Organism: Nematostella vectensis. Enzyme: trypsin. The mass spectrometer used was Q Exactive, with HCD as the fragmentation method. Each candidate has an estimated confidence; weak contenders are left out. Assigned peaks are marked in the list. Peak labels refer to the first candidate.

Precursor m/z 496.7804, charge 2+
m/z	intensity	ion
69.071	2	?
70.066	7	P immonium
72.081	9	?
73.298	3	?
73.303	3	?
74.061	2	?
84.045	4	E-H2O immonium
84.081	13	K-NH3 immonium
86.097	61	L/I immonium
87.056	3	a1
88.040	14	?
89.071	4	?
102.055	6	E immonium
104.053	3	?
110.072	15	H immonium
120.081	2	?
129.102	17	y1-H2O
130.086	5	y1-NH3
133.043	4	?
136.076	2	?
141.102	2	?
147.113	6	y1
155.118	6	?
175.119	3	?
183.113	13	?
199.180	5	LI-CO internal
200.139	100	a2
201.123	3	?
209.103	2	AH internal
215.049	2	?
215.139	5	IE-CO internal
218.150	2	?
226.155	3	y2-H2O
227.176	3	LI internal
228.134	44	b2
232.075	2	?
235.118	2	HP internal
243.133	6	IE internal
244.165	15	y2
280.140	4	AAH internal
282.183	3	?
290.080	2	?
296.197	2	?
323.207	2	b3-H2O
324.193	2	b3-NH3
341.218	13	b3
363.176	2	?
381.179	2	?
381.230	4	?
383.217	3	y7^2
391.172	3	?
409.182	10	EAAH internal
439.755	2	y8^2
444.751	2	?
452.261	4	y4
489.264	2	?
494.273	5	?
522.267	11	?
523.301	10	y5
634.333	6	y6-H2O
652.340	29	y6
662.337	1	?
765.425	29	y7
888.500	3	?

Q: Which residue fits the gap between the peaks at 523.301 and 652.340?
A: The step is 129.039; glutamate (E) has residue mass 129.043 and matches it.

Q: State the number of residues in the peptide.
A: A total of 9 residues.

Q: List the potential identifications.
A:
- NLIEAAHPK (high, 99%)

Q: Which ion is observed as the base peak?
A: The ion at m/z 200.139 is a2, corresponding to the first 2 residues (NL), charge 1+, minus CO.